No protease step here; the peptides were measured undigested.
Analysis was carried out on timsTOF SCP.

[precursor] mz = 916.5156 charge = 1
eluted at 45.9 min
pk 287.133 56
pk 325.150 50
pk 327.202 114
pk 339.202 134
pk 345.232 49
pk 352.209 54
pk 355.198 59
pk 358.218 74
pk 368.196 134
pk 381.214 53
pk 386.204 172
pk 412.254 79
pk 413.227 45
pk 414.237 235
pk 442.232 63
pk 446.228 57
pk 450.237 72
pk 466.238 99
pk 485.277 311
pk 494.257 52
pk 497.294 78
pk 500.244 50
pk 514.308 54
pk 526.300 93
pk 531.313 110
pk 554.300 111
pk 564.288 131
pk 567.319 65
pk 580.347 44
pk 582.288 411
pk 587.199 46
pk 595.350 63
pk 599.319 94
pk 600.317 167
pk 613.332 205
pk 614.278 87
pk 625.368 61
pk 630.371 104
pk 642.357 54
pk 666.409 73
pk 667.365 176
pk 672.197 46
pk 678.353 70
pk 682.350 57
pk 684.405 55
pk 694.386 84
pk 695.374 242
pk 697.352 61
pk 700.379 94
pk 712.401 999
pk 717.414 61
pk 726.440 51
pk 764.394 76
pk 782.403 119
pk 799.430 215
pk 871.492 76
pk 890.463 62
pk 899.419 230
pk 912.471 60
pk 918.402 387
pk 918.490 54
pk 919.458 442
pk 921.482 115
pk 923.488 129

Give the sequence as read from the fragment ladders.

The precursor sits at m/z 916.5156 with charge 1+, so the neutral mass is 915.508 Da.

y ladder from the C-terminus, baseline water + proton = 19.018:
y ion 531.313: +512.295 = a stretch of undetermined residues
y ion 630.371: +99.058 = V
y ion 717.414: +87.043 = S
Step from the last y ion to MH+: 199.10 = a gap (could be A + Q, in either order)

The b ions, taken from the N-terminus, build up from a proton (1.007):
b ion 287.133: +286.126 = a stretch of undetermined residues
b ion 386.204: +99.071 = V
b ion 485.277: +99.073 = V
b ion 599.319: +114.042 = N
b ion 712.401: +113.082 = L/I
b ion 799.430: +87.029 = S
Gap between the last b ion and the whole peptide (MH+, less water): 99.08 = V

Putting the steps together: (199.10 Da)SVVNLSV. This is not a full sequence. Mass does not tell L from I, so L stands for either.

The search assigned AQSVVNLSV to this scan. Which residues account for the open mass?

- AQ: calculated 199.096, observed 199.10
Whole peptide: calculated 915.503 Da, measured 915.508.

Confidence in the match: 99%
Peak labels:
531.31,y5
630.37,y6
717.41,y7
287.13,b3
386.20,b4
485.28,b5
599.32,b6
712.40,b7
799.43,b8
414.24,y4-H2O
700.38,y7-NH3
368.20,b4-H2O
582.29,b6-NH3
694.39,b7-H2O
695.37,b7-NH3
782.40,b8-NH3
684.41,a7
327.20,int(VNL)